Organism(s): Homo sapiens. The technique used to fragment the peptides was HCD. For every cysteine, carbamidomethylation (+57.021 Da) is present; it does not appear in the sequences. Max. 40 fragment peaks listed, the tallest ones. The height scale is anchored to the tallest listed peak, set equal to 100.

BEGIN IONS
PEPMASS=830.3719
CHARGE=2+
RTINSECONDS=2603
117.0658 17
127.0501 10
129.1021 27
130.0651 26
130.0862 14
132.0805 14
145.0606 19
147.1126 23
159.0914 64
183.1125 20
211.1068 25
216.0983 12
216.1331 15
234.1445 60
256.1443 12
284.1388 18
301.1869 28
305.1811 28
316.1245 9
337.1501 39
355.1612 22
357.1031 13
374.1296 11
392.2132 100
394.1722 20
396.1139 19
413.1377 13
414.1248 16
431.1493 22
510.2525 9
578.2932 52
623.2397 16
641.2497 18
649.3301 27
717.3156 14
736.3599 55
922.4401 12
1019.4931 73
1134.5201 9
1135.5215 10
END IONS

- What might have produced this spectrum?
  [-17.0265]-QVGSGNDPWSAWSASK (prob. 0.99)

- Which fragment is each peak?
  147.1126 → y1
234.1445 → y2
305.1811 → y3
392.2132 → y4
578.2932 → y5
649.3301 → y6
736.3599 → y7
922.4401 → y8
1019.4931 → y9
510.2525 → y9 2+
1134.5201 → y10
211.1068 → b2
355.1612 → b4
641.2497 → b7
129.1021 → y1-H2O
130.0862 → y1-NH3
216.1331 → y2-H2O
337.1501 → b4-H2O
394.1722 → b5-H2O
623.2397 → b7-H2O
183.1125 → a2
117.0658 → internal GS-CO
127.0501 → internal GS-H2O
145.0606 → internal GS
256.1443 → internal PW-CO
284.1388 → internal PW
316.1245 → internal GSGN
374.1296 → internal SGND
159.0914 → Imm-W
1135.5215 → y10 isotope

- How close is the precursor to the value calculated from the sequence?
  That is an error of -2.0 ppm, since the calculated m/z is 830.3735.

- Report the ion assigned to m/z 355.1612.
  Assignment for m/z 355.1612: b4, i.e. the first 4 residues (QVGS), charge 1+.

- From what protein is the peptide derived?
  Sorting nexin-9 (SNX9, Q9Y5X1), residues 100 to 115.